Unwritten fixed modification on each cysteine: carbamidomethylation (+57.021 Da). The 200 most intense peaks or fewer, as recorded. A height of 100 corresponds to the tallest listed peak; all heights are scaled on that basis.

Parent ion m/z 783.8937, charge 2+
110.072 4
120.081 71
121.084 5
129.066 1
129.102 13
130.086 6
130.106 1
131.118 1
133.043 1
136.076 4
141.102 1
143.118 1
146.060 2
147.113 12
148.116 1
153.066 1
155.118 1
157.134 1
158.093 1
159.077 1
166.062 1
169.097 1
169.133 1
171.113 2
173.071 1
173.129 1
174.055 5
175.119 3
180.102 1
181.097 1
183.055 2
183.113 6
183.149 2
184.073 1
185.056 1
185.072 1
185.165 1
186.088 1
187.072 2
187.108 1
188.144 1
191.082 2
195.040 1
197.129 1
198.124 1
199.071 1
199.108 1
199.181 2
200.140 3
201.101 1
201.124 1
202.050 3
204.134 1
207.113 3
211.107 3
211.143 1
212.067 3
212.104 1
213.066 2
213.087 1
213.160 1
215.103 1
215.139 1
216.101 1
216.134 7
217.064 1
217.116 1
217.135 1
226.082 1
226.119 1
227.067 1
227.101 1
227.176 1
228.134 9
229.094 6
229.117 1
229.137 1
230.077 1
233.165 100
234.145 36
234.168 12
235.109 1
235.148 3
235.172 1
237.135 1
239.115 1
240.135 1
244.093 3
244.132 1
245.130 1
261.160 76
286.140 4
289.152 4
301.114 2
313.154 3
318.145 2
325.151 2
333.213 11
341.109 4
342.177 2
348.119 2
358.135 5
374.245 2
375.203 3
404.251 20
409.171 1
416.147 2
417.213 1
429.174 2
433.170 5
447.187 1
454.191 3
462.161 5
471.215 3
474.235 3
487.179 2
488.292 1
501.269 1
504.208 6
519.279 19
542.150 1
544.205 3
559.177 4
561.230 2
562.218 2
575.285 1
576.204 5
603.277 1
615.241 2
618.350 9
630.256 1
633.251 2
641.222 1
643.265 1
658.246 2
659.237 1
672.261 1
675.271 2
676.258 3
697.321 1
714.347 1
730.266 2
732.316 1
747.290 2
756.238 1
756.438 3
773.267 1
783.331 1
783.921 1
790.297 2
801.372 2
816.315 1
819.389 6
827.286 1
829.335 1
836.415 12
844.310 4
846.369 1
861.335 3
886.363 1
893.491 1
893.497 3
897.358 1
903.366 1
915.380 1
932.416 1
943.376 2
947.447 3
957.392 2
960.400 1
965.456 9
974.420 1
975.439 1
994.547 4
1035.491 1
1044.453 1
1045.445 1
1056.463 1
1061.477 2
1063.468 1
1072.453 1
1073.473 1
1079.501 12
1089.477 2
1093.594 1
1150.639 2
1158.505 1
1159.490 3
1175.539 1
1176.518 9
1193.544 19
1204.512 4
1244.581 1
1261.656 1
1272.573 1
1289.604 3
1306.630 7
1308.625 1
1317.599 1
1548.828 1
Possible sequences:
- LFINNEW[Dioxidation]VDAVSK 0.90
Mass error: +0.2 ppm; Explained intensity: 73%; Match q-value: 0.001; Order not shown by the fragments: L1-F2
What each peak is:
147.113  y1
234.145  y2
333.213  y3
404.251  y4
519.279  y5
618.350  y6
836.415  y7
965.456  y8
1079.501  y9
1193.544  y10
1306.630  y11
261.160  b2
374.245  b3
129.102  y1-H2O
130.086  y1-NH3
216.134  y2-H2O
217.116  y2-NH3
501.269  y5-H2O
819.389  y7-NH3
947.447  y8-H2O
1175.539  y10-H2O
1176.518  y10-NH3
1289.604  y11-NH3
714.347  b6-NH3
932.416  b7-NH3
233.165  a2
143.118  AV-CO internal
159.077  DA-CO internal
169.097  VS-H2O internal
171.113  AV internal
187.072  DA internal
187.108  VS internal
200.140  IN-CO internal
215.103  VD internal
226.082  NE-H2O internal
228.134  IN internal
229.094  NN internal
244.093  NE internal
286.140  VDA internal
318.145  W[Dioxidation]V internal
342.177  INN internal
348.119  EW[Dioxidation] internal
358.135  NNE internal
375.203  FIN internal
429.174  EW[Dioxidation]V-H2O internal
433.170  W[Dioxidation]VD internal
447.187  EW[Dioxidation]V internal
462.161  NEW[Dioxidation] internal
504.208  W[Dioxidation]VDA internal
561.230  NEW[Dioxidation]V internal
562.218  EW[Dioxidation]VD internal
576.204  NNEW[Dioxidation] internal
120.081  imm(F)
121.084  imm(F) iso1
130.106  y1-H2O iso1
148.116  y1 iso1
217.135  y2-H2O iso1
229.137  IN internal iso1
234.168  a2 iso1
235.148  y2 iso1
235.172  a2 iso2

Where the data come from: The study covers Spodoptera frugiperda and Trichoplusia ni. Sample conditions: strain: Sf21; material: cells; extract: tryptic peptides, high pH reversed-phase prefractionated; method: MaxQuant Andromeda peak list, HCD FTMS. Peptides were produced with trypsin as the protease. Fragment m/z values are singly charged equivalents where a charge could be assigned, and as recorded otherwise.